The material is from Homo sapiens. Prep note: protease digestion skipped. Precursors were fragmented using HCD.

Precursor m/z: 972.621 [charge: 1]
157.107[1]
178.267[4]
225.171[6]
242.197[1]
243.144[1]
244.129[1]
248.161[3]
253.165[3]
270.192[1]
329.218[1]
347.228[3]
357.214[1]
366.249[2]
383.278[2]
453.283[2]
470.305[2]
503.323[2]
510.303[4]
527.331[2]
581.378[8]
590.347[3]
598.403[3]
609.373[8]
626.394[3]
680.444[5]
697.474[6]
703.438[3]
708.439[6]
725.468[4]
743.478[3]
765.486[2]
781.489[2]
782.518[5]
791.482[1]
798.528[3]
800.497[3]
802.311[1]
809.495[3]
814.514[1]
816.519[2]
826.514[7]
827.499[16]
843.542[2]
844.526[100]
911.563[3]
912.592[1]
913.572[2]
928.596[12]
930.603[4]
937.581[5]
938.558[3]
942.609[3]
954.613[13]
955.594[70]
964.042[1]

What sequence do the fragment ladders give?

The precursor appears at m/z 972.621 with charge 1+; its neutral mass is 971.614 Da.

y series, C-terminal end first, starting from the mass of water plus a proton (19.018):
y2 248.161: +229.143 = a gap consistent with K + T
y3 347.228: +99.067 = V
y(n) 503.323: +156.095 = a gap consistent with R, or G + V
y(n) 590.347: +87.024 = S
y(n) 703.438: +113.091 = L/I
y(n) 816.519: +113.081 = L/I
Subtracting the last y ion from MH+: 156.10 = R

From a start of one proton (1.007), the b ions read from the N-terminal end:
b2 270.192: +269.185 = a gap consistent with L/I + R
b3 383.278: +113.086 = L/I
b4 470.305: +87.027 = S
b5 527.331: +57.026 = G
b6 626.394: +99.063 = V
b7 725.468: +99.074 = V
b8 826.514: +101.046 = T
Delta mass, final b ion to full peptide (MH+ minus water): 128.10 = K

The assignment is RILSGVVTK, and calculation gives its mass as 971.613 Da. The steps do not tell L from I, so the letters chosen there are not shown by the ladders.

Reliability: 0.99
Assignments:
242.197: a2+
244.129: internal SGV
248.161: y2+
270.192: b2+
329.218: y3-H2O+
347.228: y3+
357.214: internal LSGV
383.278: b3+
453.283: b4-NH3+
470.305: b4+
503.323: y5+
510.303: b5-NH3+
527.331: b5+
590.347: y6+
598.403: a6+
609.373: b6-NH3+
626.394: b6+
697.474: a7+
703.438: y7+
708.439: b7-NH3+
725.468: b7+
809.495: b8-NH3+
816.519: y8+
826.514: b8+
954.613: prec-H2O+
955.594: prec-NH3+